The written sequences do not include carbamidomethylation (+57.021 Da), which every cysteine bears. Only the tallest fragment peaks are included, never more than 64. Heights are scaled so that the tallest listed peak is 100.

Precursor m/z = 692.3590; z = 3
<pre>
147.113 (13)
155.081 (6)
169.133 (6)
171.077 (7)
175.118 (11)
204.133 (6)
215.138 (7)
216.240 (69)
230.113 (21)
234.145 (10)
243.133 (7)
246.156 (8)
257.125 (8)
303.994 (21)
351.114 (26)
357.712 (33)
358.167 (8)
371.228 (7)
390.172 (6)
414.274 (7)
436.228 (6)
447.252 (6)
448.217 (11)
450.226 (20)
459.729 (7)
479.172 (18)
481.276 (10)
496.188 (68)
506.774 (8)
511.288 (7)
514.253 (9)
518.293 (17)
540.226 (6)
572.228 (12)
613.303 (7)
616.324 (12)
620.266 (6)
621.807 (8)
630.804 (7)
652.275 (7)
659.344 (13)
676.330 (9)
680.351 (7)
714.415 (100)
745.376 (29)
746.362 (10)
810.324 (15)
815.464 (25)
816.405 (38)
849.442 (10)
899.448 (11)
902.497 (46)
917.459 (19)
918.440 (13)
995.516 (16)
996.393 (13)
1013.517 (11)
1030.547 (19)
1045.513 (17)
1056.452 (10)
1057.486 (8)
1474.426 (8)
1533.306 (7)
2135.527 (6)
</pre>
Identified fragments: 147.113 (y1); 215.138 (int LE-CO); 230.113 (int TQ); 234.145 (y2); 243.133 (int LE); 257.125 (int QQ); 357.712 (y7++); 371.228 (b3); 447.252 (y4); 450.226 (b9-H2O++); 481.276 (int PVANV); 506.774 (y10-H2O++); 514.253 (b10-H2O++); 518.293 (y5); 616.324 (b6); 621.807 (b12-H2O++); 630.804 (b12++); 714.415 (y7); 745.376 (b7); 815.464 (y8); 816.405 (b8); 899.448 (b9-H2O); 902.497 (y9); 917.459 (b9); 1013.517 (y10-NH3); 1030.547 (y10); 1045.513 (b10)
Possible sequences: {"KLESSAEATQQSTPVANVSK": "99%"}
Elemental formula: C86H147N25O34
Precursor mass error: +0.5 ppm
Intensity explained: 52%
Bonds covered: 13 of 19
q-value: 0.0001
Protein: Oxidation resistance protein 1 (NCOA7, F1MP72)
Location: 373-392
Order taken from the database: K1-E3, S4-A6, P14-V15, N17-V18

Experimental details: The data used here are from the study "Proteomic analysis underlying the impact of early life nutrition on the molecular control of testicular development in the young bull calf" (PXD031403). Sample organism: Bos taurus. Experimental condition: material: testes parenchyma. The protease used was trypsin. Fragment spectra were generated by HCD and measured on Q Exactive.